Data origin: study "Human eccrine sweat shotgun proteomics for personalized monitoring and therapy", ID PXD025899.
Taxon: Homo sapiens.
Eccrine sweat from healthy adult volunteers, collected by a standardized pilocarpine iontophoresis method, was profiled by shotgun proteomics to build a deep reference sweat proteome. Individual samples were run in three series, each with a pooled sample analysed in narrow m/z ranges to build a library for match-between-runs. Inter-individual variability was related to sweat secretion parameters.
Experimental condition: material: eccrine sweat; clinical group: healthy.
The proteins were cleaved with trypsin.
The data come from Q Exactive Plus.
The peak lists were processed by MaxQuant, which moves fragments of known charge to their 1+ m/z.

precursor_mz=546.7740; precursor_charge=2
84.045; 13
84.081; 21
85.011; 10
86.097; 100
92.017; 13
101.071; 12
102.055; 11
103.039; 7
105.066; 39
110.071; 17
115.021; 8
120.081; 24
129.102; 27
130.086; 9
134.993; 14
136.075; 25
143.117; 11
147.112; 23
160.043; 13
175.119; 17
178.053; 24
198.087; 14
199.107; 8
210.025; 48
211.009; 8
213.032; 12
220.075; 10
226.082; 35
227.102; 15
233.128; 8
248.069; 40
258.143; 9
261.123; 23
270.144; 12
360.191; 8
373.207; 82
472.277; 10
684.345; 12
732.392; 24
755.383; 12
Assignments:
ion	m/z
immonium L/I	86.10
y3	373.21
b2	248.07
y1-H2O	129.10
immonium Y	136.08
y6	732.39
y1	147.11
int PY	261.12
immonium K-NH3	84.08
int PE	227.10
immonium E-H2O	84.05
immonium E	102.06
a2	220.08
y4	472.28
y1-NH3	130.09
y2-H2O	258.14
int PE-CO	199.11
int PY-CO	233.13
int PYV	360.19
Possible identities: {"SC[+57.0215]LPYVPEK": 0.99}
Modified residues: carbamidomethylation on C2
Precursor mass error: +1.2 ppm
Bonds covered: 5 of 8
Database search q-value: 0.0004
From protein: Histidine ammonia-lyase (HAL, P42357)
Species: Homo sapiens
Residues the ladder does not order: S1-C2, P4-Y5, P7-E8